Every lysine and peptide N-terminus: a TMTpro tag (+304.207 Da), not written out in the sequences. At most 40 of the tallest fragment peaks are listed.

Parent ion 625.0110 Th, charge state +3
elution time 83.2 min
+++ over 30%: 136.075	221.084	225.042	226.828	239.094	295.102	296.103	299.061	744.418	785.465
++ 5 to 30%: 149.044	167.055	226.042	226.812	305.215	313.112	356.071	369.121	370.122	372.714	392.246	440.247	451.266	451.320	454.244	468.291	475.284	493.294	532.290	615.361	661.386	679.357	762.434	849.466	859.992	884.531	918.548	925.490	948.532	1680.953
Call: STPATYVGLFPM[+15.9949]IR, 0.99
Modified residues: oxidation on M12; Elemental formula: C80[13C]7H138N18[15N]2O23S; Explained intensity: 35%; Cleavages seen: 8 of 13; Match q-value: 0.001; Observed mass: 1872.011 Da; Residues whose order the peaks leave open: P3-A4, G8-L9, P11-R14
Labelled peaks:
- imm(Y), 136.075
- intact tag, 305.215
- b1, 392.246
- y4-CH4SO, 468.291
- b2-H2O, 475.284
- b2, 493.294
- y4, 532.290
- y5-CH4SO, 615.361
- b4, 661.386
- y5, 679.357
- b5-H2O, 744.418
- b5, 762.434
- y7-CH4SO, 785.465
- y7, 849.466
- y8-CH4SO, 884.531
- b6, 925.490
- y8, 948.532

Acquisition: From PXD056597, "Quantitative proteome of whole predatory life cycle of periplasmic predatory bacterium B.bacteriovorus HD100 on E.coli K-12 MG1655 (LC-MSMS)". This sample is of Bdellovibrio bacteriovorus HD100 origin. Recorded for this sample: strain: HD100 and K-12 MG1655; material: cell pellet; genotype: wild type; medium: Ca/HEPES buffer. Protein digestion was performed with trypsin. Spectra from Orbitrap Fusion Lumos.